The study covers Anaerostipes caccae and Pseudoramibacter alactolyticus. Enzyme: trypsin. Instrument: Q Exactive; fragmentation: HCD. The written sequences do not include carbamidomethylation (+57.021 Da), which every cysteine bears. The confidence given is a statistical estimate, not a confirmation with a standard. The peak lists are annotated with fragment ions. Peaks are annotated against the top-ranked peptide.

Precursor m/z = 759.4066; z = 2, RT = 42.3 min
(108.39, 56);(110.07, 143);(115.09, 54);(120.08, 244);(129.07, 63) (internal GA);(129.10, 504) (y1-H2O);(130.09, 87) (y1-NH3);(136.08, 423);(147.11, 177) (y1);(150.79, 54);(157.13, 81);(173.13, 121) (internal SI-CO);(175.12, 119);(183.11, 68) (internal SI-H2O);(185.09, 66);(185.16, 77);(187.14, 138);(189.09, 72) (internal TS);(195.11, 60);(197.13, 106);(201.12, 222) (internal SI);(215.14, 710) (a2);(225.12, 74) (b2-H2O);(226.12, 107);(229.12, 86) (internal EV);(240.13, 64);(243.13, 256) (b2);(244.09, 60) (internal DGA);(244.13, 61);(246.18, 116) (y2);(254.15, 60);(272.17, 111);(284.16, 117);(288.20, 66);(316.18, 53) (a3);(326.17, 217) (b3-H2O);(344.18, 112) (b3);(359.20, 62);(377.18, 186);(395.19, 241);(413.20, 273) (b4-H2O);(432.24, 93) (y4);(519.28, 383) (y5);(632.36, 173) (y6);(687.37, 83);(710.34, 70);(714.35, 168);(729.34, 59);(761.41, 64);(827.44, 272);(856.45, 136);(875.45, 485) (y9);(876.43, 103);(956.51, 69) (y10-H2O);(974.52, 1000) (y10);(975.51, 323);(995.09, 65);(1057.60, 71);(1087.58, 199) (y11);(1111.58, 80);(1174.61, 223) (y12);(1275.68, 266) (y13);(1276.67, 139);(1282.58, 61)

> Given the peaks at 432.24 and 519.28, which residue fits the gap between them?
A difference of 87.04 is observed; it matches serine (S), residue mass 87.03.

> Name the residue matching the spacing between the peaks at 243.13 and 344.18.
The peaks are 101.05 apart, matching threonine (T) with residue mass 101.05.

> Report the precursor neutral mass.
First m/z − 1.00728, then × 2: 1516.799 Da.

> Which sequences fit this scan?
* EITSIVDGAISGEVK, probability 99%

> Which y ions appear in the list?
y1, y2, y4, y5, y6, y9, y10, y11, y12 and y13.

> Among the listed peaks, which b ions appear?
b2 and b3.

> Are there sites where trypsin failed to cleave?
It has none.